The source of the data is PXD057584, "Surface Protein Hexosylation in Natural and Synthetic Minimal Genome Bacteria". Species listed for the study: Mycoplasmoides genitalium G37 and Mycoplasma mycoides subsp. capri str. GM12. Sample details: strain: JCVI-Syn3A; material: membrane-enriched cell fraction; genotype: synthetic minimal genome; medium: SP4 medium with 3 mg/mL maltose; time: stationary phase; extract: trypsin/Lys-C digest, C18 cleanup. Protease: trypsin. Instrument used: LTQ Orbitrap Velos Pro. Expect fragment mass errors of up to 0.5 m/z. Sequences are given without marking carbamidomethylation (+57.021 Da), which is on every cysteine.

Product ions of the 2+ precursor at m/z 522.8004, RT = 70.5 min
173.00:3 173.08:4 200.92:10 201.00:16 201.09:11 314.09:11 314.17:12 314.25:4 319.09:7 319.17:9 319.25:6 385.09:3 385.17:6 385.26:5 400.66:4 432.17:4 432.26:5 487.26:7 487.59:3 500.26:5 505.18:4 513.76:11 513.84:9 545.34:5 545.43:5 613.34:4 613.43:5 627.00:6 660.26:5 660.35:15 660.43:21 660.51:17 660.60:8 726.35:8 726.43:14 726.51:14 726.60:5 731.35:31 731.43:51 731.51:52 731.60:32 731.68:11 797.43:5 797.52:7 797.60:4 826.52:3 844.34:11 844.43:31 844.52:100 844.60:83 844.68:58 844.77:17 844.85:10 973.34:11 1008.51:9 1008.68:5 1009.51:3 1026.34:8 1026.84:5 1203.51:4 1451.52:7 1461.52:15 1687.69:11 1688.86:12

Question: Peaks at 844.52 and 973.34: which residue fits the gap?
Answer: Delta = 128.82; match: glutamate (E) (residue mass 129.04).

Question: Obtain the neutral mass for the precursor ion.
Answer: Subtract 1.00728 from the m/z and multiply the result by 2: 1043.586 Da.

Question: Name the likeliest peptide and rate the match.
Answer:
#1 AEIADLLATK (99%)

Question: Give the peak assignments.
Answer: 319.17 [y3], 432.26 [y4], 545.43 [y5], 660.43 [y6], 731.51 [y7], 844.52 [y8], 973.34 [y9], 487.26 [y9 2+], 201.00 [b2], 314.17 [b3], 385.17 [b4], 500.26 [b5], 613.43 [b6], 726.51 [b7], 797.52 [b8], 826.52 [y8-H2O], 173.08 [a2], 513.76 [parent-H2O 2+]

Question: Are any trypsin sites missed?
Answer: No missed cleavages.

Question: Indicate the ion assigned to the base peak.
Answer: Ion: y8. m/z: 844.52. Corresponds to the last 8 residues (IADLLATK), charge 1+.